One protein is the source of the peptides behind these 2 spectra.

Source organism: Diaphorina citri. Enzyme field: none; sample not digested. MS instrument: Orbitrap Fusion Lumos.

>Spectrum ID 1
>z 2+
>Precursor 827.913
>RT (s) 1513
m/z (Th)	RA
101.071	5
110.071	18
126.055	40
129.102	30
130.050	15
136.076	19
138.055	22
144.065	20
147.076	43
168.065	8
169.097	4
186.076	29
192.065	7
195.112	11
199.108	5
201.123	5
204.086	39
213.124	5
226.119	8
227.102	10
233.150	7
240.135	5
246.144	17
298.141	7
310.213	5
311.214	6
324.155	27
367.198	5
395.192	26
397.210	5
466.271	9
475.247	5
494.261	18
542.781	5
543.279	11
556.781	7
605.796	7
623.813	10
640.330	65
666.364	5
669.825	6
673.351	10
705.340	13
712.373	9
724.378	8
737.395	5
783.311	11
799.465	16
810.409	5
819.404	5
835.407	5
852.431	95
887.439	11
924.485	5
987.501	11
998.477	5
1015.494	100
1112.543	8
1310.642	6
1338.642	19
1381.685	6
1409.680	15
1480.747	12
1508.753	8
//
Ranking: {"GAPIRGNADYPPEAVQ": "almost certain"}
Peak identities: b10 at 1015.494, b9 at 852.431, y6 at 640.330, y1 at 147.076, int. PPE at 324.155, int. PPEA at 395.192, imm Y at 136.076, b13 at 1338.642, int. PPEAV at 494.261, y2 at 246.144, y1-NH3 at 130.050, b14 at 1409.680, b14(2+) at 705.340, a15 at 1480.747, y5 at 543.279, a10 at 987.501, int. PP at 195.112, int. PE at 227.102, b3 at 226.119, b15 at 1508.753, b11 at 1112.543, int. PEA at 298.141, b11(2+) at 556.781, a14 at 1381.685, b13(2+) at 669.825, a13 at 1310.642, int. PE-CO at 199.108, a2 at 101.071, b7 at 666.364, b9-NH3 at 835.407, b10-NH3 at 998.477, int. PEAV at 397.210, prec-NH3(2+) at 819.404, int. AP at 169.097

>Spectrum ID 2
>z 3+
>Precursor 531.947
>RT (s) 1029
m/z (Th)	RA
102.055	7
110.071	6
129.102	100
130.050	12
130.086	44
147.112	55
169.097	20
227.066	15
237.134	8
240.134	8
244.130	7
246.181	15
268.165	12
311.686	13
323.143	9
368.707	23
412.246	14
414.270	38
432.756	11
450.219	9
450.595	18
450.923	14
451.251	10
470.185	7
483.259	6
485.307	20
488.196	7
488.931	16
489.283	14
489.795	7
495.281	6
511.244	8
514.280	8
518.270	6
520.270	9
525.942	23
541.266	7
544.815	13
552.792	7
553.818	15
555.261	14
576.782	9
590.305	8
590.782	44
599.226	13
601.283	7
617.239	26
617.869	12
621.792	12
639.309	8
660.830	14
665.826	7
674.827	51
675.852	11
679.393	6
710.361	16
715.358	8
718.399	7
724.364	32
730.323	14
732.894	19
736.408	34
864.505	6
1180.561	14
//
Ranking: {"[+42.0106]-SDDKELKGGHAPAVK": "almost certain"}
Peak identities: y1-H2O at 129.102, y1 at 147.112, b13(2+) at 674.827, y1-NH3 at 130.086, b11(2+) at 590.782, y4 at 414.270, y8 at 736.408, b14(2+) at 724.364, b5 at 617.239, prec-H2O(3+) at 525.942, y8(2+) at 368.707, int. AP at 169.097, y5 at 485.307, y14(2+) at 732.894, y14(3+) at 488.931, y11(2+) at 553.818, y2 at 246.181, b2-H2O at 227.066, y12(3+) at 412.246, b10(2+) at 555.261, b11 at 1180.561, b6 at 730.323, y6(2+) at 311.686, y11-H2O(2+) at 544.815, b5-H2O at 599.226, b1 at 130.050, int. PAV at 268.165, y12(2+) at 617.869, y9(2+) at 432.756, int. GGHA at 323.143, b14-H2O(2+) at 715.358, int. APA at 240.134, b12(2+) at 639.309, int. DK at 244.130, a1 at 102.055, b4 at 488.196, b4-H2O at 470.185, b13-H2O(2+) at 665.826, imm H at 110.071, y7 at 679.393, y9 at 864.505

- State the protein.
  Death-associated protein 1 (LOC103518836, A0A1S3DJB6).

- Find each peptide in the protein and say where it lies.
  SDDKELKGGHAPAVK (2-16), GAPIRGNADYPPEAVQ (58-73).

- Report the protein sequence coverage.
  31 of 99 residues, which is 31%.